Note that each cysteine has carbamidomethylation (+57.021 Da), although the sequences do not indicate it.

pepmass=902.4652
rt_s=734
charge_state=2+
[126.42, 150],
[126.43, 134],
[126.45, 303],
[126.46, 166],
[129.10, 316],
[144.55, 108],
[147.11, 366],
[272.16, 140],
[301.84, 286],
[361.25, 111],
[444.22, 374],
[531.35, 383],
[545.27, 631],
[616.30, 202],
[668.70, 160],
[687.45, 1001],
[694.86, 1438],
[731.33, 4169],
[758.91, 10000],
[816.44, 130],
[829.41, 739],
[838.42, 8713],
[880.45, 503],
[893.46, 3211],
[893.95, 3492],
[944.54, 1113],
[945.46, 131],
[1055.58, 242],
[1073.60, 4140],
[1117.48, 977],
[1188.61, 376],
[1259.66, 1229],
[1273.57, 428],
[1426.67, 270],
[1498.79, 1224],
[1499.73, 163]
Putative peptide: ATDTRADEQERGITIK
Match probability: 0.99
Formula: C73H126N24O29
Calculated mass: 1802.9123 Da
Cleavages seen: 9 of 15
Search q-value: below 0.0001
From protein: Elongation factor 2 (SMACR_00852, A0A8S9A7J5)
Residues: 56-71
Species: Sordaria macrospora
Observed mass: 1802.916 Da
Stretches of unproven order: A1-D3, T4-R5, Q9-E10, G12-I13, T14-I15
Annotated peaks:
129.10 y1-H2O
147.11 y1
272.16 internal-GIT
361.25 y3
444.22 internal-DTRA
531.35 y5
545.27 b5
616.30 b6
687.45 y6
731.33 b7
758.91 y13++
829.41 b15++
893.46 parent-H2O++
893.95 parent-NH3++
944.54 y8
1055.58 y9-H2O
1073.60 y9
1117.48 b10
1188.61 y10
1259.66 y11
1273.57 b11
1426.67 b13-NH3
1498.79 y13-H2O

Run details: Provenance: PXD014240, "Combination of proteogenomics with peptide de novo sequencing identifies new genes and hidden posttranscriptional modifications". Organism(s): Sordaria macrospora. Conditions of this sample: strain: R19027 (wild type); genotype: wild type; genome: PRJNA391581; material: mycelium; time: 7 days; medium: BMM liquid medium; method: trypsin digestion, pH 8. enzyme=trypsin.